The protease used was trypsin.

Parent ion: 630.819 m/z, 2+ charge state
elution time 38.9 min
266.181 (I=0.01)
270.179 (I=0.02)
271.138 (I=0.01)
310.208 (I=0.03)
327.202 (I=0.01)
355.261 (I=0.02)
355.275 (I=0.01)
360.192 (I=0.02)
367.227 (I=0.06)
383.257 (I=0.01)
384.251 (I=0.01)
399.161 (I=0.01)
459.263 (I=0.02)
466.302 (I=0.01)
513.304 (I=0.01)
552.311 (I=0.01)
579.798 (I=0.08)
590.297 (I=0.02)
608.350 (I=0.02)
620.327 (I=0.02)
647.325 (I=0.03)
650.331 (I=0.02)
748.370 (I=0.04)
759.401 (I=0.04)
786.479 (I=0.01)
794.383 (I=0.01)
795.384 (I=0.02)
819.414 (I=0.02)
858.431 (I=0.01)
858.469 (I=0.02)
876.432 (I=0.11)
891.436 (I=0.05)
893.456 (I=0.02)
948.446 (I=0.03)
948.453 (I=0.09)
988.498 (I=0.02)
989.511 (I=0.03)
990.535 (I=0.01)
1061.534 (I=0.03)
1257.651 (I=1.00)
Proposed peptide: NAEC[Carbamidomethyl]LITNLGR
Confidence: low, 60%
Next best: AQAPRVRM[Oxidation]C[Carbamidomethyl]R - very low, 10%
The evidence is split between these peptides.
Peaks accounted for, taking the likeliest candidate:
459.263	y4
786.479	y7
Likely also present: VGILGATGMVGQR (2+, m/z 629.85): b3 270.179, y6 647.325, y8 819.414, y9 876.432